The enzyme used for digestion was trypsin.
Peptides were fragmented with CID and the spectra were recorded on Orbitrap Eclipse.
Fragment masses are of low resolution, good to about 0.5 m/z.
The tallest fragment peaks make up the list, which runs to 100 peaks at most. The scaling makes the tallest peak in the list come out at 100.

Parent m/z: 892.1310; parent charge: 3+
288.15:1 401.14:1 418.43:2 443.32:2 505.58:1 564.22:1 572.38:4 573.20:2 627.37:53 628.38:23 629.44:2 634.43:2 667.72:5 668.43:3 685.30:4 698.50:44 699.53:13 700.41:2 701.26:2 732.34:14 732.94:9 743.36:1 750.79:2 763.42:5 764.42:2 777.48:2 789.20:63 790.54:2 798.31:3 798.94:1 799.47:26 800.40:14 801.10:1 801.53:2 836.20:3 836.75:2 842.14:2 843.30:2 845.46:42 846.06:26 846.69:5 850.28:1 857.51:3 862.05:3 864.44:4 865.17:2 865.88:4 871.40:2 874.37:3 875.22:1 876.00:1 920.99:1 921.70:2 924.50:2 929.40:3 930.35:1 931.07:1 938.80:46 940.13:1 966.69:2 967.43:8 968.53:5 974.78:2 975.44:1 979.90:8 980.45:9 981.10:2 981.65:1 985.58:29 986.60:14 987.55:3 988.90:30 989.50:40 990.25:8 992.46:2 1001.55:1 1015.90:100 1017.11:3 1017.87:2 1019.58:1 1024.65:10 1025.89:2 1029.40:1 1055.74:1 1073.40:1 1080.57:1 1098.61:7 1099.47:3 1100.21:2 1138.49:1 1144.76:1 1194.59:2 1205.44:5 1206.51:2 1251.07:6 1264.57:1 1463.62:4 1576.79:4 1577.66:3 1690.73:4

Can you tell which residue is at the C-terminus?
R, that is, arginine.

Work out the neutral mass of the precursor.
Using (m/z − 1.00728) × 3, the mass is 2673.371 Da.

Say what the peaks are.
627.37 y5 | 628.38 y5 isotope | 634.43 b3 | 698.50 y6 | 699.53 y6 isotope | 732.34 b10^2 | 763.42 b4 | 764.42 b4 isotope | 789.20 b11^2 | 799.47 y7 | 800.40 y7 isotope | 843.30 y14^2 | 845.46 b12^2 | 864.44 a5 | 874.37 b5-H2O | 875.22 b5-H2O isotope | 929.40 b13-H2O^2 | 938.80 b13^2 | 979.90 b14-H2O^2 | 985.58 y8 | 986.60 y8 isotope | 988.90 b14^2 | 989.50 b6 | 1024.65 b15^2 | 1098.61 y9 | 1099.47 y9 isotope | 1205.44 b8 | 1206.51 b8 isotope | 1463.62 b10 | 1576.79 b11 | 1577.66 b11 isotope

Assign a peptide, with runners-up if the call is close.
(+304.21)-LSEEEPSEEELLWTAPELLR
Est. probability: 99%

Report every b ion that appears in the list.
b3, b4, b6, b8, b10, b11, b12, b13, b14 and b15.

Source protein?
Retinal guanylyl cyclase 2 (Gucy2f, Q5SDA5), residues 700 to 719.

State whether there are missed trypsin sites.
The peptide contains none.